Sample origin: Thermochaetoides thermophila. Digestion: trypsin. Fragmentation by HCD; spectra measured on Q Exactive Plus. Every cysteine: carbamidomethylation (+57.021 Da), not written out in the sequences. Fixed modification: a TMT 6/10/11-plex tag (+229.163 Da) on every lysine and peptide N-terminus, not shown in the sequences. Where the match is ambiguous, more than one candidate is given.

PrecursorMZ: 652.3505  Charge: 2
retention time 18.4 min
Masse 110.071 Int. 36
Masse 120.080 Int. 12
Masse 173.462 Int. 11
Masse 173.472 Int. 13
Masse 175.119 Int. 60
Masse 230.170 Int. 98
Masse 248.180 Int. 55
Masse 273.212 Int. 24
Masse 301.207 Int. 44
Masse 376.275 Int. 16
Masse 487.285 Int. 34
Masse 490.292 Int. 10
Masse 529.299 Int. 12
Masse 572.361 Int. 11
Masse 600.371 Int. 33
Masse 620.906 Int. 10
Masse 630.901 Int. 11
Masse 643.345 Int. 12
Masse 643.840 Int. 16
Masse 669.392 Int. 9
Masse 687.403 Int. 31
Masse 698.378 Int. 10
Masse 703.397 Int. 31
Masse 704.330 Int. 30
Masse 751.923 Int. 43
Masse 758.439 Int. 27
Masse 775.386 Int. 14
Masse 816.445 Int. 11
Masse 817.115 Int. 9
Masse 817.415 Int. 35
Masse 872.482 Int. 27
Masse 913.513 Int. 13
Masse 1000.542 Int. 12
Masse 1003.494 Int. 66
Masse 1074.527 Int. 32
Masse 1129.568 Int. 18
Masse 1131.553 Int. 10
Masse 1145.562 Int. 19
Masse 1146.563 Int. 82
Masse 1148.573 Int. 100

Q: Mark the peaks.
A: 175.119 is y(1), 704.330 is y(6), 817.415 is y(7), 1003.494 is y(8), 301.207 is b(1), 487.285 is b(2), 600.371 is b(3), 687.403 is b(4), 758.439 is b(5), 872.482 is b(6), 1000.542 is b(7), 669.392 is b(4)-H2O, 273.212 is a(1), 643.345 is parent-H2O^2+, 643.840 is parent-NH3^2+, 230.170 is whole tag

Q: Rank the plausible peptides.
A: AWLSANQER, probability 99%